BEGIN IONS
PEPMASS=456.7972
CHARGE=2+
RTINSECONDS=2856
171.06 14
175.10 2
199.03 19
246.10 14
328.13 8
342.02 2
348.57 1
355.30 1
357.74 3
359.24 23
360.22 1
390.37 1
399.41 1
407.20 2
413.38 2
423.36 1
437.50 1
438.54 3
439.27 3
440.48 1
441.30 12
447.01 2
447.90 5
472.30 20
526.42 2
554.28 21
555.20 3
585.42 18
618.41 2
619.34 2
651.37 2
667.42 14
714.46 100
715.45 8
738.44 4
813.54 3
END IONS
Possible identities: {"VVELLLAR": "99%"}
Elemental formula: C42H77N11O11 | Precursor mass error: -0.6 ppm | Cleavages seen: 7 of 7 | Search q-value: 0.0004 | Order taken from the database: none
Peak assignments: y1 175.10; y2 246.10; y3 359.24; y4 472.30; y5 585.42; y6 714.46; y6(2+) 357.74; y7 813.54; b2 199.03; b3 328.13; b4 441.30; b5 554.28; b6 667.42; b7 738.44; a2 171.06; parent-H2O(2+) 447.90; y3+i 360.22; b5+i 555.20; y6+i 715.45

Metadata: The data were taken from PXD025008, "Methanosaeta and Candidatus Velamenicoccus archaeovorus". Conditions of this sample: run type: fraction series; organism: Methanosaeta and Candidatus Velamenicoccus archaeovorus (enrichment culture); material: cells; medium: methanogenic medium with limonene as carbon source; fraction: gel slice 10. Protease for the digest: trypsin. Data were collected with CID fragmentation on LTQ Orbitrap Velos. The fragment scans are low resolution (about ±0.5 m/z).